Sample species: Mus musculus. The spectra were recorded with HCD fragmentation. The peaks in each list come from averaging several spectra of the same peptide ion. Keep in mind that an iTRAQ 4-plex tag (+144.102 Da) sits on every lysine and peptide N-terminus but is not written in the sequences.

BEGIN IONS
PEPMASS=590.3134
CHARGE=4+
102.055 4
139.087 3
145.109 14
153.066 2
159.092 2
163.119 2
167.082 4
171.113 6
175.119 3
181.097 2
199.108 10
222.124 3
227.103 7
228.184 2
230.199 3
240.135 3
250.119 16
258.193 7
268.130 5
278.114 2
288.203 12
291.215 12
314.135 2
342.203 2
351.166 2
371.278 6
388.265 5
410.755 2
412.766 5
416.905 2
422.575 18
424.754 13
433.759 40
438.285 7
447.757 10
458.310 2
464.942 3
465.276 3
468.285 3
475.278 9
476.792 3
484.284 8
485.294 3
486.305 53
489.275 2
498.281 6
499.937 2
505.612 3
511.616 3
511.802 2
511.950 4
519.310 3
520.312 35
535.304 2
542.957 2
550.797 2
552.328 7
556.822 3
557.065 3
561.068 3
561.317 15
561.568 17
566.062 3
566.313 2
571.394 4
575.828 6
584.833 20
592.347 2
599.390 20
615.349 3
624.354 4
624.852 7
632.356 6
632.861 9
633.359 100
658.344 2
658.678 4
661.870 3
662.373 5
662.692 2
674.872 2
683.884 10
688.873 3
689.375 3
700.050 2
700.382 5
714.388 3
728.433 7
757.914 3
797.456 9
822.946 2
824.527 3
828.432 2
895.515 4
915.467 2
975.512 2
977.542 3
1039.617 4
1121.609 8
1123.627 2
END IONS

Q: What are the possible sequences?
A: LIDLES(ph)PTPESQKNFK
Certainty: 95%
Also possible: none found

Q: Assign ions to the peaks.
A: y8^2 = 633.359, b3 = 486.305, y6^2 = 520.312, y7^2 = 584.833, b4 = 599.390, y8^3 = 422.575, whole tag = 145.109, y1 = 291.215, int PT = 199.108, y9^2 = 683.884, b6-H3PO4 = 797.456, int PE = 227.103, y8-NH3^2 = 624.852, b1 = 258.193, y2 = 438.285, b5 = 728.433, y3 = 552.328, int PT-CO = 171.113, y7-H2O^2 = 575.828, b2 = 371.278, y4^2 = 412.766, int QKNF = 662.373, E immonium = 102.055, a4 = 571.394, y8-H2O^2 = 624.354, y6 = 1039.617, a1 = 230.199, y4 = 824.527, y5^2 = 476.792, int PESQK = 714.388, y6-NH3^2 = 511.802, int PT-H2O = 181.097, int PESQKN = 828.432, y9-H2O^2 = 674.872, a3 = 458.310, int PES = 314.135, int IDL = 342.203, y3-NH3 = 535.304

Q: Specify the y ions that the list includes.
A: y1, y2, y3, y4, y5, y6, y7, y8 and y9.

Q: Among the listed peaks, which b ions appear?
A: b1, b2, b3, b4 and b5.

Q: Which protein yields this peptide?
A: Signal-induced proliferation-associated 1-like protein 1 (Sipa1l1, Q8C0T5), residues 1523 to 1538.